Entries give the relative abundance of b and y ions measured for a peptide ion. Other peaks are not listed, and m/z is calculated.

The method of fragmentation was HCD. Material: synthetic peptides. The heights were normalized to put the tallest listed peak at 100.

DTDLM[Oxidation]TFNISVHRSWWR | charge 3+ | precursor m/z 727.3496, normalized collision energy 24
1067.4714|1 <b9>
982.4834|35 <y15++>
924.9700|24 <y14++>
868.4279|100 <y13++>
840.3444|1 <b7>
794.9102|92 <y12++>
744.3864|32 <y11++>
693.2760|3 <b6>
670.8522|20 <y10++>
634.3096|4 <y4>
613.8307|7 <y9++>
592.2283|11 <b5>
557.2887|13 <y8++>
513.7726|3 <y7++>
464.2385|4 <y6++>
445.1929|16 <b4>
395.7090|2 <y5++>
332.1089|45 <b3>
217.0819|16 <b2>
175.1190|2 <y1>

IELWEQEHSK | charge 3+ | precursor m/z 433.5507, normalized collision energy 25
1056.5109|1 <y8>
943.4268|31 <y7>
757.3475|68 <y6>
671.3399|2 <b5>
628.3049|26 <y5>
593.2804|52 <y9++>
576.7697|1 <b9++>
542.2973|2 <b4>
533.2536|1 <b8++>
528.7591|100 <y8++>
500.2463|13 <y4>
472.2170|70 <y7++>
379.1774|4 <y6++>
371.2037|12 <y3>
356.2180|6 <b3>
314.6561|1 <y5++>
250.6268|1 <y4++>
243.1339|73 <b2>
234.1448|15 <y2>
186.1055|1 <y3++>
147.1128|4 <y1>

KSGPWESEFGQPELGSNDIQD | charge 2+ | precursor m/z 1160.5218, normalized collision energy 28
1572.7329|6 <b14>
1459.6488|8 <b13>
1272.5702|5 <y12>
1233.5535|99 <b11>
1215.5488|9 <y11>
1105.4949|12 <b10>
1094.0031|15 <b20++>
1087.4902|100 <y10>
1048.4734|25 <b9>
1029.9738|13 <b19++>
973.4318|22 <b18++>
901.4050|21 <b8>
861.3948|18 <y8>
858.8969|3 <b16++>
815.3808|3 <b15++>
786.8701|5 <b14++>
772.3624|9 <b7>
748.3108|14 <y7>
730.3281|6 <b13++>
691.2893|3 <y6>
685.3304|21 <b6>
617.2804|3 <b11++>
604.2573|4 <y5>
556.2878|10 <b5>
375.1874|10 <y3>
262.1034|39 <y2>
216.1343|4 <b2>
134.0448|2 <y1>

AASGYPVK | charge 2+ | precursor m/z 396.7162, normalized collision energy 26
721.3879|20 <y7>
650.3508|100 <y6>
563.3188|17 <y5>
506.2973|8 <y4>
343.2340|40 <y3>
246.1812|2 <y2>
230.1135|2 <b3>
147.1128|17 <y1>
143.0815|30 <b2>

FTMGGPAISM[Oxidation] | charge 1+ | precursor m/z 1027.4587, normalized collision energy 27
880.3903|3 <y9>
862.4128|15 <b9>
779.3427|21 <y8>
775.3807|57 <b8>
662.2966|61 <b7>
648.3021|32 <y7>
591.2807|36 <y6>
534.2592|100 <y5>
494.2068|9 <b5>
437.1853|4 <b4>
380.1638|1 <b3>
366.1693|19 <y3>
253.0853|19 <y2>
249.1234|2 <b2>
166.0532|3 <y1>

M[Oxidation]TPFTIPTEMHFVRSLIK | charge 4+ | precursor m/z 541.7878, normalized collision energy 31
999.6098|6 <y8>
910.0004|5 <y15++>
862.5509|8 <y7>
836.4662|8 <y14++>
785.9423|5 <y13++>
729.4003|100 <y12++>
715.4825|2 <y6>
680.8739|29 <y11++>
673.3461|2 <b17+++>
639.3536|2 <y16+++>
630.3501|11 <y10++>
616.4141|2 <y5>
594.2592|12 <b5>
565.8288|10 <y9++>
500.3085|6 <y8++>
493.2115|3 <b4>
486.6026|45 <y12+++>
260.1969|7 <y2>
249.0903|15 <b2>
187.1441|6 <y3++>
147.1128|15 <y1>

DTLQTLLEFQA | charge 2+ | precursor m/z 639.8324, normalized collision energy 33
1061.5514|3 <b9>
914.4829|31 <b8>
785.4404|35 <b7>
720.3926|6 <y6>
672.3563|44 <b6>
607.3086|11 <y5>
559.2722|47 <b5>
494.2245|10 <y4>
458.2245|27 <b4>
365.1819|60 <y3>
330.1660|28 <b3>
218.1135|100 <y2>
217.0819|55 <b2>

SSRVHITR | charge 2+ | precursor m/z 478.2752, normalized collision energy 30
781.4315|32 <b7>
680.3839|22 <b6>
625.3780|40 <y5>
567.2997|27 <b5>
526.3096|38 <y4>
430.2408|6 <b4>
389.2507|20 <y3>
331.1725|17 <b3>
276.1666|35 <y2>
175.1190|100 <y1>

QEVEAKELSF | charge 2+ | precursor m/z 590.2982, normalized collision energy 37
922.4880|6 <y8>
823.4196|13 <y7>
814.3941|3 <b7>
694.3770|19 <y6>
685.3515|2 <b6>
623.3399|20 <y5>
507.7588|4 <b9++>
495.2449|2 <y4>
357.1768|10 <b3>
258.1085|34 <b2>
253.1183|66 <y2>
166.0863|100 <y1>

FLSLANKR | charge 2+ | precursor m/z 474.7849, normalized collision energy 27
801.4941|11 <y7>
688.4100|100 <y6>
601.3780|13 <y5>
488.2939|33 <y4>
461.2758|1 <b4>
417.2568|6 <y3>
401.2507|18 <y7++>
348.1918|11 <b3>
344.7086|24 <y6++>
303.2139|1 <y2>
301.1927|2 <y5++>
261.1598|19 <b2>
244.6506|1 <y4++>
175.1190|6 <y1>